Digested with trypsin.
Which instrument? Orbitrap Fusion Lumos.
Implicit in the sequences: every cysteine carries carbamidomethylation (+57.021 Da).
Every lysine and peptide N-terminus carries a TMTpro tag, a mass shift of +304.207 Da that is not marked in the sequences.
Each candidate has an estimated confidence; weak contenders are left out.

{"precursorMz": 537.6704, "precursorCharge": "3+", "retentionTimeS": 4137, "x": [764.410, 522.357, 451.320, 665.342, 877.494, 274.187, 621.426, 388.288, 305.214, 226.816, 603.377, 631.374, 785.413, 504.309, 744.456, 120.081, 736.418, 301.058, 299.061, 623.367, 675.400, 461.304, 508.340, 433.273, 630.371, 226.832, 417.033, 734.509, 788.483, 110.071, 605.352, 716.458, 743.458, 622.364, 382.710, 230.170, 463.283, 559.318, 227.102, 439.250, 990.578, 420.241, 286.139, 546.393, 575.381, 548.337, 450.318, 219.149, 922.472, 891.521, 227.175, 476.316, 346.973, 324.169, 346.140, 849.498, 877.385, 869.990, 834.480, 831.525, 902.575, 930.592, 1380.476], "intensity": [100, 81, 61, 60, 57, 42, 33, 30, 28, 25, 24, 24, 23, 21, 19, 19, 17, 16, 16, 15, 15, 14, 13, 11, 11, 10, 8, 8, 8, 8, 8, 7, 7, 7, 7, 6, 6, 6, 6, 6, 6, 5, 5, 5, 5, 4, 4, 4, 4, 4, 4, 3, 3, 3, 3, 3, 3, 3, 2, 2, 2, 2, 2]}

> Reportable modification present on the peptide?
No, none.

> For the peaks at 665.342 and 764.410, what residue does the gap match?
They sit 99.068 apart, and that matches valine (V) (residue mass 99.068).

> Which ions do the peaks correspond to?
{"451.320": "y1", "522.357": "y2", "621.426": "y3", "734.509": "y4", "420.241": "b1", "665.342": "b4", "764.410": "b5", "877.494": "b6", "990.578": "b7", "736.418": "a5", "849.498": "a6", "227.175": "internal LL", "305.214": "tag ion"}

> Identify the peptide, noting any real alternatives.
DTSGVLLVAK
Certainty: near certain, 99%